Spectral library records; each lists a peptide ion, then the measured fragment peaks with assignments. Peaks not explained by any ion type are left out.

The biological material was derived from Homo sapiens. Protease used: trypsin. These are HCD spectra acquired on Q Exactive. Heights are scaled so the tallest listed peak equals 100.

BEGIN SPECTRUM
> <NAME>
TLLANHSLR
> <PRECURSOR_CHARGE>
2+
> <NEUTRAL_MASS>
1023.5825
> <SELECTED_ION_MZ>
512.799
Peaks
(74.0608 8) "a1" | (86.0970 58) "immonium L/I" | (87.0558 3) "immonium N" | (110.0716 10) "immonium H" | (112.0872 5) "immonium R-17" | (157.1333 4) "int. LA-28" | (158.0924 3) "y1-17" | (175.1189 19) "y1"
(185.1288 4) "int. LA" | (187.1441 100) "a2" | (201.1237 3) "int. SL" | (215.1389 53) "b2" | (256.6500 3) "y4^2+" | (288.2013 3) "y2" | (313.6717 7) "y5^2+" | (328.2227 9) "b3"
(340.6780 3) "y6-17^2+" | (349.1905 11) "y6^2+" | (375.2354 9) "y3" | (397.2204 5) "y7-17^2+" | (405.7323 30) "y7^2+" | (462.2763 7) "y8^2+" | (495.2886 3) "b5-18" | (503.7948 3) "precursor-18^2+"
(504.2858 4) "precursor-17^2+" | (609.3066 3) "y5-17" | (626.3366 26) "y5" | (680.3486 5) "y6-17" | (697.3734 56) "y6" | (793.4343 5) "y7-17" | (810.4573 68) "y7"
END SPECTRUM
Probability correct: 99%

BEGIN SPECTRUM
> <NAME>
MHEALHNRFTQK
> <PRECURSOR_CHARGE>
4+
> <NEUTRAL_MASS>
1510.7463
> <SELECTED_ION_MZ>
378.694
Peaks
(110.0719 100) "immonium H" | (120.0813 22) "immonium F" | (129.1027 49) "y1-18" | (130.0866 23) "y1-17" | (147.1131 19) "y1" | (239.1135 8) "int. HE-28" | (241.1122 5) "a2" | (249.0988 4) "int. HE-18"
(258.1450 7) "y2-17" | (267.1089 18) "int. HE" | (269.1071 22) "b2" | (310.8362 6) "y7^3+" | (320.1363 7) "int. HEA-18" | (338.1453 9) "int. HEA" | (345.9344 19) "y11^4+" | (346.1856 14) "y11^4+ isotope"
(397.2207 14) "y6^2+" | (398.1500 11) "b3" | (405.2249 6) "int. RFT" | (451.2299 10) "int. HEAL" | (457.2371 6) "y7-17^2+" | (460.9100 22) "y11^3+" | (465.7495 19) "y7^2+" | (469.1872 10) "b4"
(522.2939 5) "y8^2+" | (557.8109 7) "y9^2+" | (622.3306 6) "y10^2+" | (776.4083 4) "y6-17" | (793.4336 5) "y6"
END SPECTRUM
Probability correct: 99%

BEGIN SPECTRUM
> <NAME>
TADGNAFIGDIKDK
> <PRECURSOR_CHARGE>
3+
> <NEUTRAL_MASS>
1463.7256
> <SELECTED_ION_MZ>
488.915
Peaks
(120.0808 79) "immonium F" | (129.1022 48) "y1-18" | (130.0863 6) "y1-17" | (145.0970 100) "a2" | (147.1125 9) "y1" | (172.0716 7) "int. GN" | (173.0557 7) "int. DG" | (173.0918 36) "b2"
(242.1856 6) "int. IK" | (243.1083 12) "int. GNA" | (262.1392 15) "y2" | (286.1388 9) "int. IGD" | (287.0984 24) "int. DGN" | (358.1349 21) "int. ADGN" | (372.2226 7) "y3-18" | (390.2330 18) "y3"
(503.3186 26) "y4" | (512.2083 11) "b6-18" | (513.1981 8) "b6-17" | (530.2158 13) "b6" | (600.3287 11) "y5-18" | (646.8262 7) "y12^2+" | (659.2772 5) "b7-18" | (675.3660 78) "y6"
(788.4500 54) "y7" | (935.5181 32) "y8" | (1006.5554 10) "y9"
END SPECTRUM
Probability correct: 99%

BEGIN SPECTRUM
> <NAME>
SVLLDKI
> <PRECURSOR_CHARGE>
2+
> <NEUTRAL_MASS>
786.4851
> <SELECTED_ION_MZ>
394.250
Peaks
(60.0452 4) "a1" | (72.0814 26) "immonium V" | (84.0813 8) "immonium K-17" | (86.0969 68) "immonium L/I" | (114.0917 4) "y1-18" | (132.1019 6) "y1" | (159.1126 100) "a2" | (185.1647 3) "int. VL-28"
(187.1075 27) "b2" | (199.1801 10) "int. LL-28" | (213.1597 2) "int. VL" | (227.1745 4) "int. LL" | (243.1696 2) "y2-17" | (244.1290 19) "int. DK" | (260.1964 15) "y2" | (300.1944 2) "b3"
(342.2014 5) "int. LLD" | (357.2131 5) "y3-18" | (375.2229 17) "y3" | (470.2957 5) "y4-18" | (488.3075 13) "y4" | (583.3848 3) "y5-18" | (601.3915 19) "y5"
END SPECTRUM
Probability correct: 98%

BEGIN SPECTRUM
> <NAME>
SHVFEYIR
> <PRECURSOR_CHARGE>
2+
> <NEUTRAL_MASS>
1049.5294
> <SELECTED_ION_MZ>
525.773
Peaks
(84.0448 13) "immonium E-18" | (86.0968 56) "immonium L/I" | (102.0553 6) "immonium E" | (110.0714 24) "immonium H" | (120.0807 24) "immonium F" | (136.0755 15) "immonium Y" | (158.0921 3) "y1-17" | (175.1186 16) "y1"
(197.1030 14) "a2" | (207.0875 5) "b2-18" | (209.1392 5) "int. HV-28" | (225.0976 100) "b2" | (237.1344 5) "int. HV" | (271.1753 3) "y2-17" | (306.1551 4) "b3-18" | (324.1657 24) "b3"
(376.1874 4) "int. VFE" | (434.2394 3) "y3-17" | (440.1781 3) "int. FEY" | (451.2652 10) "y3" | (482.2552 11) "y7^2+" | (580.3095 9) "y4" | (727.3752 56) "y5" | (826.4435 67) "y6"
END SPECTRUM
Probability correct: 99%